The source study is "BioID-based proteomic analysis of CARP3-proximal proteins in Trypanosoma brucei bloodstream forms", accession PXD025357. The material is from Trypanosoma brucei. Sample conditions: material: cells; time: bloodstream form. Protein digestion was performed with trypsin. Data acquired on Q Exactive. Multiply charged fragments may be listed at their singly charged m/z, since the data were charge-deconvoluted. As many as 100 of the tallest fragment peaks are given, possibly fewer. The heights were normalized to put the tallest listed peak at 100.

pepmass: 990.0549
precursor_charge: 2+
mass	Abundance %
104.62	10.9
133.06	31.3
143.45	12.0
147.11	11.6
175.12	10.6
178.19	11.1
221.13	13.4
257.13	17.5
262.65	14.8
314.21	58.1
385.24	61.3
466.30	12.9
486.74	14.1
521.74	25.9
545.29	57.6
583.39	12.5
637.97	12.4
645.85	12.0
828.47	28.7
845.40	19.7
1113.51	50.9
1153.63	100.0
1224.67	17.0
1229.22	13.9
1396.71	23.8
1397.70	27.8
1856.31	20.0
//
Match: TVLAVVGDAPLDAVLPLC(cam)R
Certainty: strong, 90%
Other contenders: none
PTMs: carbamidomethylation on C18
Elemental formula: C88H151N23O26S
Mass error: +1.6 ppm
Bonds covered: 8 of 18
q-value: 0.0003
Protein: Sedlin (Tb09.160.1260, Q38FR0)
Protein positions: 128-146
Protein's organism: Trypanosoma brucei
Observed mass: 1978.095 Da
What each peak is: y1 (175.12); y4 (545.29); y7 (828.47); y10 (1153.63); y11 (1224.67); y13 (1396.71); b3 (314.21); b4 (385.24); b6 (583.39); b5-H2O (466.30); y13 isotope (1397.70)